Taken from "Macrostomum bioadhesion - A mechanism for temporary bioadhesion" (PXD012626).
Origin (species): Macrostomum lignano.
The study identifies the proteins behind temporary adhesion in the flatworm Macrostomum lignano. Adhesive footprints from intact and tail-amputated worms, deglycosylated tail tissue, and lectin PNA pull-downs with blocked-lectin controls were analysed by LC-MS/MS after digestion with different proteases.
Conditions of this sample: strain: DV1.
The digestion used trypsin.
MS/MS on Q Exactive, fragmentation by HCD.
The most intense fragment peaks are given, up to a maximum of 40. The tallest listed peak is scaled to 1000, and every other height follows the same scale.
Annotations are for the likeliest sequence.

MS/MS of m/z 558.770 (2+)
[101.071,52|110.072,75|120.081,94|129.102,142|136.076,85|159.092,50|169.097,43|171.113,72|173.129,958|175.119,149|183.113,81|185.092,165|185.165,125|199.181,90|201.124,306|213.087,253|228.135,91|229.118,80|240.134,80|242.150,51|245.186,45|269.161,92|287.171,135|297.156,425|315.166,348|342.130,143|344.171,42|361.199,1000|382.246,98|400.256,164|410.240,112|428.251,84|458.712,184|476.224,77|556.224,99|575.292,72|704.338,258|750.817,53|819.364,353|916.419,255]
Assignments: 361.20 (y2); 173.13 (a2); 819.36 (y6); 201.12 (b2); 704.34 (y5); 916.42 (y7); 213.09 (int(PD)); 458.71 (y7(2+)); 185.09 (int(PD-CO)); 175.12 (y1); 342.13 (int(PDE)); 556.22 (int(PDEVD)); 183.11 (b2-H2O); 229.12 (int(EV)); 476.22 (y3); 575.29 (y4); 159.09 (immonium W); 344.17 (y2-NH3)
Best match: SLPDEVDWR
Probability correct: 0.99
Mods: none
Chemical formula: C49H73N13O17
Matched intensity: 64%
Bond coverage: 7 of 8
Cleavage: one end was not made by the enzyme